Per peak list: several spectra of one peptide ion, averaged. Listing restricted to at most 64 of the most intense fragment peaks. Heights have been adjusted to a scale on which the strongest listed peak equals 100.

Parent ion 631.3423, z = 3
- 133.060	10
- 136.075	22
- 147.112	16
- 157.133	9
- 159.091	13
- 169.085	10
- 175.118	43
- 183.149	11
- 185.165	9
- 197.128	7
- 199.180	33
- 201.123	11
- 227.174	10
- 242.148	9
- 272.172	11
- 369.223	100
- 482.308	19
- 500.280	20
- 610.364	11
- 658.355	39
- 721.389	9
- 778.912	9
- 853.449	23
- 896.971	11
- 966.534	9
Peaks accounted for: 175.12 (y1 +R); 272.17 (y2 +P); 369.22 (y3 +P); 482.31 (y4 +I); 610.36 (y5 +Q); 853.45 (y7 +DQ); 966.53 (y8 +L); 227.17 (b2 +II); 721.39 (y6-NH3); 199.18 (a2); 242.15 (int QI)
Matches:
  IIDLEDNLLDQQIPPR (99%)
PTMs: none; Chemical formula: C83H138N22O28; Monoisotopic mass: 1891.0051 Da; Cleavages seen: 8 of 15; Source protein: Zinc transport protein ZntB (zntB, P64423); Residues: 169-184

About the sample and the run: This sample is of Escherichia coli origin. The technique used to fragment the peptides was HCD.